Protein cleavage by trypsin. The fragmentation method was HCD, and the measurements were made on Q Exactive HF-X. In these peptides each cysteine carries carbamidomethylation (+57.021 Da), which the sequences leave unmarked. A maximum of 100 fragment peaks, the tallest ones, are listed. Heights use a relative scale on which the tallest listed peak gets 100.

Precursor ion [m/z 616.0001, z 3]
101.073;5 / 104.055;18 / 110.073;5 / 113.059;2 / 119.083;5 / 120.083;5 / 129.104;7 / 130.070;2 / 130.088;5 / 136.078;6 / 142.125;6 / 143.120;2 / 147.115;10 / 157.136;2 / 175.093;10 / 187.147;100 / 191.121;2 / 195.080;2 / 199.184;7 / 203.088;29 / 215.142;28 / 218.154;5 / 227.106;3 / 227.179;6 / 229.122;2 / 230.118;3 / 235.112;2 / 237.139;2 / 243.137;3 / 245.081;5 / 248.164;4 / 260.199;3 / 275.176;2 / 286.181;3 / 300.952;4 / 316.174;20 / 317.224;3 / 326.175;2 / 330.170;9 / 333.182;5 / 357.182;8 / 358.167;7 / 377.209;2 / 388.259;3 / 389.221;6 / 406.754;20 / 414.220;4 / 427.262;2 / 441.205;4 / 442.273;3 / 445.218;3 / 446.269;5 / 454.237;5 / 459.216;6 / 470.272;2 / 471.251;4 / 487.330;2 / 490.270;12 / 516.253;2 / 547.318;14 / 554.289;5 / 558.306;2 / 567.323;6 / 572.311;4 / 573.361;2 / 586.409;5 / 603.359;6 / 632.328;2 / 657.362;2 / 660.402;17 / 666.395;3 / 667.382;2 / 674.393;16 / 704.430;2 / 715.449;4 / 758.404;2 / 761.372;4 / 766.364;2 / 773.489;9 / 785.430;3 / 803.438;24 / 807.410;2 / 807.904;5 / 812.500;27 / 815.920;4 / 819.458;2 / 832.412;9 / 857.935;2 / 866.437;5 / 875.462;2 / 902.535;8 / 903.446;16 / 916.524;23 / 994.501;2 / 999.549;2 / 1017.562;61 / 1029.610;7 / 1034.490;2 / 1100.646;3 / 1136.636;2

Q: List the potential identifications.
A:
#1 YLHFAEAAMPEVQIVK	0.99

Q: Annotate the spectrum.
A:
ion	m/z
Imm-Q	101.073
Imm-M	104.055
Imm-H	110.073
Imm-F	120.083
y1-H2O	129.104
y1-NH3	130.088
Imm-Y	136.078
y1	147.115
y7 2+	406.754
b3	414.220
y4	487.330
b5	632.328
y6	715.449
b6	761.372
y7	812.500
b7	832.412
b8	903.446
b9	1034.490
Looks chimeric with: TIDELITLDAK, 2+, precursor 616.35. Ions: b2 215.142, y2 218.154, b3 330.170, y3 333.182, y4 446.269, b4 459.216, y5 547.318, y6 660.402, y7 773.489, y8 902.535, y9 1017.562